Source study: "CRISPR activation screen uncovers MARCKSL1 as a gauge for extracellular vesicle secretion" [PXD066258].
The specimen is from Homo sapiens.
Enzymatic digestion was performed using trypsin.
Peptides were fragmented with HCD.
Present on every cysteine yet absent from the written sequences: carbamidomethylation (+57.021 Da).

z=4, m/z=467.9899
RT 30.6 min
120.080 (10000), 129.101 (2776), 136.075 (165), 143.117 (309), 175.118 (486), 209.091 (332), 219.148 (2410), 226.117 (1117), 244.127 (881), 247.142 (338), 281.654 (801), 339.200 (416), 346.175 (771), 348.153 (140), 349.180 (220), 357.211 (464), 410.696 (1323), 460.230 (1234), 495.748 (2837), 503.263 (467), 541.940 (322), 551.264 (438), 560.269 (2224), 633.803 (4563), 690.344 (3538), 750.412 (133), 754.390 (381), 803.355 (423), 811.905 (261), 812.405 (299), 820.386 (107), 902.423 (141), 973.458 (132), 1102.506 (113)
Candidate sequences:
1) FVDKLFEAVEEGRSSR (confidence 99%)
Mods: none; Calculated mass: 1867.9428 Da; Matched intensity: 87%; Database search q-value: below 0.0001; Order not fixed by the main ion series: F1-V2, G12-R13
What each peak is: 120.08: immonium F, 175.12: y1+, 219.15: a2+, 244.13: int DK, 247.14: b2+, 281.65: y5++, 346.18: y6++, 348.15: int FEA, 349.18: y3+, 357.21: int DKL, 410.70: y7++, 460.23: y8++, 495.75: y9++, 503.26: y13+++, 551.26: y10-H2O++, 560.27: y10++, 633.80: y11++, 690.34: y12++, 750.41: b6+, 754.39: y13++, 803.36: y7-NH3+, 811.91: y14++, 812.41: y14++ 13C, 820.39: y7+, 902.42: y8-NH3+, 973.46: y9-NH3+, 1102.51: y10-NH3+